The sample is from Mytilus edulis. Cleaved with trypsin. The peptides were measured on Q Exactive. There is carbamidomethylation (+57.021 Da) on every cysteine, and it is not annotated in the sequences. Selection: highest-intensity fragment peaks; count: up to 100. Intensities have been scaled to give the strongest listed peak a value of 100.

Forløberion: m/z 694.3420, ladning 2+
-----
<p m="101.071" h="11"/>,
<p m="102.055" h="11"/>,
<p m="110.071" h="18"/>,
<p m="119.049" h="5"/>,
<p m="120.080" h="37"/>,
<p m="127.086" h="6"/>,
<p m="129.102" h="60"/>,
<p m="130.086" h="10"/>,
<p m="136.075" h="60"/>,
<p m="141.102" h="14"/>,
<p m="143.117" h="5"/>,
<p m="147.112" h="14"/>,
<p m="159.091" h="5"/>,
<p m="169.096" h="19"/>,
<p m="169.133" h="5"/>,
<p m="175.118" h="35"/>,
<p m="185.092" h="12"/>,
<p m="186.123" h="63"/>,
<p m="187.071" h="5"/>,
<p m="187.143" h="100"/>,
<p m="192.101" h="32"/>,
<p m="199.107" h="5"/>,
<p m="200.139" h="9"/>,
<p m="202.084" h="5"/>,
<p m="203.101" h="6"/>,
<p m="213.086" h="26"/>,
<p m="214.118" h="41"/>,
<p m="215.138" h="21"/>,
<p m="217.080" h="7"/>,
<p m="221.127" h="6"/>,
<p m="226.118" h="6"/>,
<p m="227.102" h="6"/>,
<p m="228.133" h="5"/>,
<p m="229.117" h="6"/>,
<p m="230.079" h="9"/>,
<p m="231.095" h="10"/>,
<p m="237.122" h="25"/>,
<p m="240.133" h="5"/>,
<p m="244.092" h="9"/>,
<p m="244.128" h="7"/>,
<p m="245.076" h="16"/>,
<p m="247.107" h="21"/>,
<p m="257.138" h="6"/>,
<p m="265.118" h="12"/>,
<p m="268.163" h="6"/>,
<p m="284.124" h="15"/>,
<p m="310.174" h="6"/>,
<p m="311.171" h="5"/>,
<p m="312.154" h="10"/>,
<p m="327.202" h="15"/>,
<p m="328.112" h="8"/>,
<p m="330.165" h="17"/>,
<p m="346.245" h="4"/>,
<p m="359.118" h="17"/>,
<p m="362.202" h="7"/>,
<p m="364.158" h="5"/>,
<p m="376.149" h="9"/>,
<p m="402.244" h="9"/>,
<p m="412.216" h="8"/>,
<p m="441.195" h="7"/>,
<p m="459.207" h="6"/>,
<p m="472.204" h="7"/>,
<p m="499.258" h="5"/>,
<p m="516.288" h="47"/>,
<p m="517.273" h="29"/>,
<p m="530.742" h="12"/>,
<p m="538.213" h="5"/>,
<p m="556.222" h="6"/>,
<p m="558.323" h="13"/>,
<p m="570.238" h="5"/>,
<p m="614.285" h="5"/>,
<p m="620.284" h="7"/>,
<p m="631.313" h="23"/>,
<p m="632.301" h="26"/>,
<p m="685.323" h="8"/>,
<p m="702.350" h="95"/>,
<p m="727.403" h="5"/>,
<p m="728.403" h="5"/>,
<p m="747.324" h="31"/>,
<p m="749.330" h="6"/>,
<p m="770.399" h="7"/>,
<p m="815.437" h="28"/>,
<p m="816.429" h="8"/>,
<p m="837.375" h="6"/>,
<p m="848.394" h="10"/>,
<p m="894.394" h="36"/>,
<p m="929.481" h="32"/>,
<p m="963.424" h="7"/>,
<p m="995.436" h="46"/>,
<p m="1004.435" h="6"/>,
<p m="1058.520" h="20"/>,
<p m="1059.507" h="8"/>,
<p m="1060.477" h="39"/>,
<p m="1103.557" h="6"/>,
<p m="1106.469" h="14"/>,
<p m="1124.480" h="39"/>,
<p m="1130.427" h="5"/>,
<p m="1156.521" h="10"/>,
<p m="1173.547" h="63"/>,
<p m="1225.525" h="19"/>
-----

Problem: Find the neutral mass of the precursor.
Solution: 1386.669 Da, i.e. (m/z − 1.00728) × 2.

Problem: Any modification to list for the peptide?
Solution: The answer is no.

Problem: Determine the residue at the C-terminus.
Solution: R, arginine.

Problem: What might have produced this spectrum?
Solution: TLDENIADNGGLR 99%

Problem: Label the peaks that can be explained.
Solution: 102.055: imm. E | 175.118: y(1) | 187.143: a(2) | 215.138: b(2) | 228.133: internal GGL | 312.154: b(3)-H2O | 330.165: b(3) | 359.118: internal DEN | 402.244: y(4) | 441.195: b(4)-H2O | 459.207: b(4) | 472.204: internal LDEN | 499.258: y(5)-NH3 | 516.288: y(5) | 556.222: b(5)-NH3 | 614.285: y(6)-NH3 | 631.313: y(6) | 685.323: y(7)-NH3 | 702.350: y(7) | 815.437: y(8) | 929.481: y(9) | 1058.520: y(10) | 1156.521: y(11)-NH3 | 1173.547: y(11)